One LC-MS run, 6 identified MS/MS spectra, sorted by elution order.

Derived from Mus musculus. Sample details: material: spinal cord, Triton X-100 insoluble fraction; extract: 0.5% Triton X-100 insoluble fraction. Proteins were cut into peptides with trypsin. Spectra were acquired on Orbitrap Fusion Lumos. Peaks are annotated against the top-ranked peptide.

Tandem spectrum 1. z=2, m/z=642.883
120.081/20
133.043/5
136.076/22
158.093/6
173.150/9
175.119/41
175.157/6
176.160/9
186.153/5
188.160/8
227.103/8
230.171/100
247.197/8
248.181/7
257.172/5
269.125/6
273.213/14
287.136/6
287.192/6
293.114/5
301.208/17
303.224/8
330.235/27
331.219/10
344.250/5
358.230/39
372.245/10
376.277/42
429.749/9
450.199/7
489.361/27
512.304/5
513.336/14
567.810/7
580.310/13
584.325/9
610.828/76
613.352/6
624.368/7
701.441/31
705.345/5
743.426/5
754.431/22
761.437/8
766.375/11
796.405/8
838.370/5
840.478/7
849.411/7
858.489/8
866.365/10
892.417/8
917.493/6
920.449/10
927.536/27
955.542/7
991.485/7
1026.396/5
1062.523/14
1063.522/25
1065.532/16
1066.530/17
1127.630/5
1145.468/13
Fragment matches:
ion	m/z
y1	376.277
y2	489.361
y4	701.441
y6	927.536
b1	358.230
b3	584.325
b5	796.405
a1	330.235
cleaved tag	230.171
Candidate: (tmt)-QPEPDLK(tmt), probability 95%
Formula: C52[13C]8H99N11[15N]2O17 | Source protein: Inter-alpha-trypsin inhibitor heavy chain H5 (Itih5, Q8BJD1) | Protein's organism: Mus musculus | Neutral mass: 1283.751 Da

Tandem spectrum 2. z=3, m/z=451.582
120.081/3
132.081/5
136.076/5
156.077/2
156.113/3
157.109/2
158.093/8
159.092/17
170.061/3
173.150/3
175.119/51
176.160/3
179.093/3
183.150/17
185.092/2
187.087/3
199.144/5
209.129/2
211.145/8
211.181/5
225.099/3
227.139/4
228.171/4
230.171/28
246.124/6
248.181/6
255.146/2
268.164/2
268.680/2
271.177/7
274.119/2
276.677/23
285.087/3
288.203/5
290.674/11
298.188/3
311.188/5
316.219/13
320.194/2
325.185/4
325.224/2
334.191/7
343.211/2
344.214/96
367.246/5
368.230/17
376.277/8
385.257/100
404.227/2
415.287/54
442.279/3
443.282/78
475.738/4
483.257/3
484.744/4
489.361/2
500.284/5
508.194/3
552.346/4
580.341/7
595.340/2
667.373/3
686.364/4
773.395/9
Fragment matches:
ion	m/z
y1	175.119
y2	288.203
y3	385.257
y4	500.284
y5	686.364
y6	773.395
b1	344.214
b2	443.282
b3	580.341
b3^2+	290.674
b4	667.373
b4^2+	334.191
b6^2+	484.744
y1-H2O	157.109
y1-NH3	158.093
y2-NH3	271.177
y3-H2O	367.246
y3-NH3	368.230
y4-NH3	483.257
b4-H2O^2+	325.185
b6-H2O^2+	475.738
a1	316.219
a2	415.287
a3	552.346
internal PL-CO	183.150
internal PL	211.145
internal HS	225.099
internal SW-CO	246.124
internal SW	274.119
immonium W	159.092
cleaved tag	230.171
Candidate: (tmt)-NVHSWDPLR, probability 99%
Formula: C58[13C]4H94N17[15N]O16 | Source protein: NLR family member X1 (Nlrx1, Q3TL44) | Protein's organism: Mus musculus | Neutral mass: 1351.724 Da

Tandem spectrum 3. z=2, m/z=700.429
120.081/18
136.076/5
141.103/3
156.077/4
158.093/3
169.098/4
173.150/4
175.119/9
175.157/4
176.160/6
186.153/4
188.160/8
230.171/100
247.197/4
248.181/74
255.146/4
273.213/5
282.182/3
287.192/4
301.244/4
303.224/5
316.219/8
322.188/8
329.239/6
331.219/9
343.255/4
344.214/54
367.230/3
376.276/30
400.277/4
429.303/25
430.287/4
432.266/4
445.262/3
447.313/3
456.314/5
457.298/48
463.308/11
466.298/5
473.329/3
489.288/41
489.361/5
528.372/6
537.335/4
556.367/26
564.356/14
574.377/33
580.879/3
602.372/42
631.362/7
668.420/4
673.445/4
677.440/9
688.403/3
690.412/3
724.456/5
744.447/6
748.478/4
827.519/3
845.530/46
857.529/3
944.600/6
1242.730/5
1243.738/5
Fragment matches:
ion	m/z
y1	175.119
b1	331.219
b2	430.287
b4	631.362
b5	744.447
b6	857.529
y1-NH3	158.093
y2-NH3	255.146
a1	303.224
cleaved tag	230.171
Candidate: (tmt)-TVSNLILTGPR, probability 90%
Formula: C59[13C]4H111N16[15N]O18 | Neutral mass: 1398.843 Da

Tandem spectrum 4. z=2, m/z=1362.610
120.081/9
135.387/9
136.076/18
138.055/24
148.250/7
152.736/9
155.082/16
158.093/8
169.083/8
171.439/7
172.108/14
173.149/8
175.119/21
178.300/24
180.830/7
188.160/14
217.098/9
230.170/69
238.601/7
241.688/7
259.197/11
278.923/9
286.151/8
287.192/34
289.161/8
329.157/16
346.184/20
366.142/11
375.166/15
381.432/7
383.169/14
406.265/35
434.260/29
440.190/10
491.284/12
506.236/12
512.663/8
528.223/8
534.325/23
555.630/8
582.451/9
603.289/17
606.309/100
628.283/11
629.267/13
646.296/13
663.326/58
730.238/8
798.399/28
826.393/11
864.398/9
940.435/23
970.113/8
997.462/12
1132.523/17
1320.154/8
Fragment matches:
ion	m/z
y1	175.119
y3	289.161
y4	346.184
y10	864.398
b1	287.192
b2	434.260
b3	491.284
b4	606.309
b5	663.326
b6	826.393
b7	940.435
b8	997.462
y1-NH3	158.093
y4-NH3	329.157
y7-NH3	646.296
a1	259.197
a2	406.265
a6	798.399
internal GP	155.082
internal PGYG	375.166
internal PGGGN	383.169
immonium F	120.081
immonium Y	136.076
cleaved tag	230.170
Candidate: (tmt)-GFGDGYNGYGGGPGGGNFGGSPGYGGGR, probability 90%
Formula: C116[13C]4H163N34[15N]O39 | Source protein: Heterogeneous nuclear ribonucleoproteins A2/B1 (Hnrnpa2b1, O88569) | Protein's organism: Mus musculus | Neutral mass: 2723.205 Da

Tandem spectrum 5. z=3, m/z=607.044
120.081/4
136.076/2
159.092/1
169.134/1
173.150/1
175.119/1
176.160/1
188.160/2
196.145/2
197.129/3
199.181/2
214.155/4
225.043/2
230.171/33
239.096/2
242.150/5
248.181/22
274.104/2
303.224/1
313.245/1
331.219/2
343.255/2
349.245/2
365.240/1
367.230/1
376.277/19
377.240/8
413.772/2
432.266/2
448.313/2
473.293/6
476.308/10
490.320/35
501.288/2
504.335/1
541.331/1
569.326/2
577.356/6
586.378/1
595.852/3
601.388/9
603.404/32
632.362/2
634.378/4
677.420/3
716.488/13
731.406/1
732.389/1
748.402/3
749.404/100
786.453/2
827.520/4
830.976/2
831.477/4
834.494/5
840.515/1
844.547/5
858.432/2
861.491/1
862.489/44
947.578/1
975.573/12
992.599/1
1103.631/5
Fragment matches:
ion	m/z
y1	376.277
y2	490.320
y3	603.404
y4	716.488
y5	844.547
b1	377.240
b2	476.308
b3	577.356
b4	634.378
b5	749.404
b6	862.489
b7	975.573
b8	1103.631
y2-NH3	473.293
y3-NH3	586.378
y5-NH3	827.520
a1	349.245
a2	448.313
a6	834.494
a7	947.578
internal IQ-CO	214.155
internal IQ	242.150
internal TGD	274.104
immonium F	120.081
cleaved tag	230.171
Candidate: (tmt)-FVTGDIIQIINK(tmt), probability 99%
Formula: C79[13C]8H145N17[15N]2O22 | Source protein: 55 kDa erythrocyte membrane protein (Mpp1, P70290) | Protein's organism: Mus musculus | Neutral mass: 1818.110 Da

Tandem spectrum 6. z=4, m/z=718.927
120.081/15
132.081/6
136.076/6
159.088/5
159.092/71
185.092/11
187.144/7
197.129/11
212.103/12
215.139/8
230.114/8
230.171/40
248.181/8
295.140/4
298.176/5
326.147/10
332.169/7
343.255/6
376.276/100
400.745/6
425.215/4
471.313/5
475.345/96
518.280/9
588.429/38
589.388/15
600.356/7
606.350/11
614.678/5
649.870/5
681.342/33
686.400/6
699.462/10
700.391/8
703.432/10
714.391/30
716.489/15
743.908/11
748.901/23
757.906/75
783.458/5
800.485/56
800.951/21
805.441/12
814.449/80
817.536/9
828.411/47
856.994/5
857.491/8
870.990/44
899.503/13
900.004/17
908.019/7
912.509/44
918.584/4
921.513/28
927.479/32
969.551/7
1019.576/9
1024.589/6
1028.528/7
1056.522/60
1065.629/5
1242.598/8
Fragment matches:
ion	m/z
y1	376.276
y2	475.345
y3	588.429
y4	716.489
y5	817.536
y6	918.584
b1	343.255
b2	471.313
b3	600.356
b8^2+	606.350
b9^2+	649.870
b10^2+	714.391
b11^2+	757.906
b12^2+	814.449
b13^2+	870.990
b14^2+	921.513
y4-NH3	699.462
b7-NH3	1065.629
b11-H2O^2+	748.901
b12-H2O^2+	805.441
b14-H2O^2+	912.509
b15-NH3^2+	969.551
b16-H2O^2+	1019.576
internal LT-CO	187.144
internal LT-H2O	197.129
internal TQ-H2O	212.103
internal LT	215.139
internal TQ	230.114
cleaved tag	230.171
Candidate: (tmt)-LQELNRVESESLLTLTTQLVK(tmt), probability 99%
Formula: C121[13C]8H224N30[15N]2O40 | Source protein: Small ribosomal subunit protein mS27 (Mrps27, Q8BK72) | Protein's organism: Mus musculus | Neutral mass: 2871.679 Da
Likely also present: (tmt)-NSSYFVEWIPNNVK(tmt), charge 3, m/z 719.06; its peaks: b3 518.280, y3 589.388, b4 681.342, y4 703.432, y5 800.485, b5 828.411, b6 927.479, b7 1056.522, b8 1242.598